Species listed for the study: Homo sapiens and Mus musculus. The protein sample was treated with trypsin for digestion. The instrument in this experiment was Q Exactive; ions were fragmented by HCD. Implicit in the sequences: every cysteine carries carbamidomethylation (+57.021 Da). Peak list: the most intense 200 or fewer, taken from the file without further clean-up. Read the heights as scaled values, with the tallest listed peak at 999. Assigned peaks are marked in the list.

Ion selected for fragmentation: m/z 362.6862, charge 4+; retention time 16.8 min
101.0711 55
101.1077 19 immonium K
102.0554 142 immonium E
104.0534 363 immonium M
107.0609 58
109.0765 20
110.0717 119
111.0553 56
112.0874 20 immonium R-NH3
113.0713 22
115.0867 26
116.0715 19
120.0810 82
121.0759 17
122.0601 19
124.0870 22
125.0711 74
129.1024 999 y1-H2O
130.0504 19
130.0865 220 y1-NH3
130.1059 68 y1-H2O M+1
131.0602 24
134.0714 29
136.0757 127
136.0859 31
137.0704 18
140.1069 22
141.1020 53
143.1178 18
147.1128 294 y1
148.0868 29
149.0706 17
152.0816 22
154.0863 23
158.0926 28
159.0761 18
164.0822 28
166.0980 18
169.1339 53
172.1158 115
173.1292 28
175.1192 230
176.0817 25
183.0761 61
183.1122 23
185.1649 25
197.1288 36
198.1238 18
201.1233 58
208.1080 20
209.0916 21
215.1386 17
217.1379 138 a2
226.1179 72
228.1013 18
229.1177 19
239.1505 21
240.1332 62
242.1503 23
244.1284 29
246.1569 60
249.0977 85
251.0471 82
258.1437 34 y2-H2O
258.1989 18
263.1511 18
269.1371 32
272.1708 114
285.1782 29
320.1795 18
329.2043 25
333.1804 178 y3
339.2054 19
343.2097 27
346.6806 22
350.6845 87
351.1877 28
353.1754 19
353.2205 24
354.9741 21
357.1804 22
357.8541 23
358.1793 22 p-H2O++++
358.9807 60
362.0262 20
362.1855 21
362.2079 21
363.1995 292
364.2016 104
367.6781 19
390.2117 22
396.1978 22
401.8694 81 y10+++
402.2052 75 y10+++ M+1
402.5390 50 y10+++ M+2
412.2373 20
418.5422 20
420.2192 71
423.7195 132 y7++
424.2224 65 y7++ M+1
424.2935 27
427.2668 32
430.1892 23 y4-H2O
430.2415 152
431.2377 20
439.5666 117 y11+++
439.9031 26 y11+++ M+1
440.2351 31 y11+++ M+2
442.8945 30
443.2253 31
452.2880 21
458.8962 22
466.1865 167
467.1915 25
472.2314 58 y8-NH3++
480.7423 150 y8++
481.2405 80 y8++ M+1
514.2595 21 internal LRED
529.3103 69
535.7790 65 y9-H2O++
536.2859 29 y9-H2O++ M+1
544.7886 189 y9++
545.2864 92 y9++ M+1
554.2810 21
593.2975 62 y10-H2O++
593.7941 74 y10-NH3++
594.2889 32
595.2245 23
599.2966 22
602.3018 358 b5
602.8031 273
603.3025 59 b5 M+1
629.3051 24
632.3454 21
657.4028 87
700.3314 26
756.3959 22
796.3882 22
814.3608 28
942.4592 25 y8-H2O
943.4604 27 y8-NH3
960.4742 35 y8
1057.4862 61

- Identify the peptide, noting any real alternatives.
  MIDKNLREDGEK (very high)

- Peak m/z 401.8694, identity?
  The ion at m/z 401.8694 is y10+++, corresponding to the last 10 residues (DKNLREDGEK), charge 3+.